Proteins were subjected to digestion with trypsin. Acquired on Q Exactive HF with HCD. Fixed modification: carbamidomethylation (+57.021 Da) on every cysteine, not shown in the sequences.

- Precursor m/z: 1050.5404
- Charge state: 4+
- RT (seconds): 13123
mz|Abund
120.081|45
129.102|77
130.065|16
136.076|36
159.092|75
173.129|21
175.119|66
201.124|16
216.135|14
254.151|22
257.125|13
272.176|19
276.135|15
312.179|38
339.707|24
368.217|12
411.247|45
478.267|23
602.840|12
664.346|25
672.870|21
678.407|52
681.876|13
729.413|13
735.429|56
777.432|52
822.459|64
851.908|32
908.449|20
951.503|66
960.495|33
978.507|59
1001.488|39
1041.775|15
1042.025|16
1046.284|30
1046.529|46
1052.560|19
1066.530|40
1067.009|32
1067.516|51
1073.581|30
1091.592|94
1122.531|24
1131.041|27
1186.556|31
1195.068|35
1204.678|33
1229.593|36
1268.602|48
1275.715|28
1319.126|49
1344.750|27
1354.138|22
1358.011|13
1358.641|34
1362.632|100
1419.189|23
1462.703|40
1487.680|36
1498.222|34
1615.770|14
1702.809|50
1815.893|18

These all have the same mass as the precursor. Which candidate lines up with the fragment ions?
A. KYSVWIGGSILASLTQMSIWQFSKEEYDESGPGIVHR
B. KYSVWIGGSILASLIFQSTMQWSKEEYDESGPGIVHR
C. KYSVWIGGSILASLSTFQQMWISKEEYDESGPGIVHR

C fits best. b and y ions with a match: 30 for A, 30 for B and 37 for C.

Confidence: high
Peak assignments:
  120.081 immonium F
  136.076 immonium Y
  159.092 immonium W
  173.129 int. SI-CO
  175.119 y1+
  201.124 int. SI
  216.135 int. SK
  257.125 int. QQ
  276.135 int. FQ
  312.179 y2+
  339.707 y6++
  368.217 y7++
  411.247 y3+
  478.267 b4+
  602.840 b11++
  664.346 b5+
  672.870 b13-H2O++
  678.407 y6+
  681.876 b13++
  729.413 b14-H2O++
  735.429 y7+
  777.432 b6+
  822.459 y8+
  851.908 y15++
  908.449 y16++
  951.503 y9+
  960.495 b9-H2O+
  978.507 b9+
  1001.488 y17++
  1046.284 p-NH3++++
  1046.529 p-NH3++++ iso1
  1066.530 y10+
  1067.009 y18++
  1067.516 y18++ iso1
  1073.581 b10-H2O+
  1091.592 b10+
  1131.041 y19++
  1186.556 y20-NH3++
  1195.068 y20++
  1204.678 b11+
  1229.593 y11+
  1268.602 y21++
  1275.715 b12+
  1319.126 y22++
  1354.138 y23-NH3++
  1358.641 y12+
  1362.632 y23++
  1419.189 y24++
  1462.703 y25++
  1487.680 y13+
  1498.222 y26++
  1615.770 y14+
  1702.809 y15+
  1815.893 y16+